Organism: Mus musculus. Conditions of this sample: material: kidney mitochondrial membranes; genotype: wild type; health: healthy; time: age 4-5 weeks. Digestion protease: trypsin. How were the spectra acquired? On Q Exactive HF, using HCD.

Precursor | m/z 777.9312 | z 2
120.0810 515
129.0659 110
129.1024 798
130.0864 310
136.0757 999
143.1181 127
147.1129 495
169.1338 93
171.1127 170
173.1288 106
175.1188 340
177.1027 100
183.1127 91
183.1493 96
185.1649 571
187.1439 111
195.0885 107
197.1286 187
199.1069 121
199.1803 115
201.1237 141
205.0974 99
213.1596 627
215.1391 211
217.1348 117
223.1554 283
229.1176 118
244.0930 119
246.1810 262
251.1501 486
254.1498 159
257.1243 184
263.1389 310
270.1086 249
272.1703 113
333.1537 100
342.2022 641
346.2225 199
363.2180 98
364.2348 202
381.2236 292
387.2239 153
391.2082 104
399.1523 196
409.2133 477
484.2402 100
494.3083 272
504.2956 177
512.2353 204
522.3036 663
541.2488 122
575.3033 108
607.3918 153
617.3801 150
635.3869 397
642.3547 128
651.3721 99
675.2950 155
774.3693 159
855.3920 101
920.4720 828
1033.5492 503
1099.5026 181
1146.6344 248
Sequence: GTIHLLPGDELYVK
Chance of being right: 0.99
Modifications: none; Elemental formula: C72H115N17O21; Calculated mass: 1553.8453 Da; Explained intensity: 43%; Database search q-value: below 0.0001; From protein: Acyl-coenzyme A diphosphatase NUDT19 (Nudt19, P11930); Protein positions: 280-293; Measured neutral mass: 1553.848 Da; Termini: one end was not made by the enzyme
Peaks accounted for:
| m/z | ion |
|---|---|
| 129.1024 | y1-H2O+ |
| 130.0864 | y1-NH3+ |
| 136.0757 | Imm-Y |
| 147.1129 | y1+ |
| 246.1810 | y2+ |
| 254.1498 | b3-H2O+ |
| 270.1086 | internal PGD |
| 364.2348 | internal IHL |
| 391.2082 | b4-H2O+ |
| 399.1523 | internal PGDE |
| 494.3083 | a5+ |
| 504.2956 | b5-H2O+ |
| 512.2353 | internal PGDEL |
| 522.3036 | b5+ |
| 607.3918 | a6+ |
| 617.3801 | b6-H2O+ |
| 635.3869 | b6+ |
| 642.3547 | y11++ |
| 651.3721 | y5+ |
| 675.2950 | internal PGDELY |
| 920.4720 | y8+ |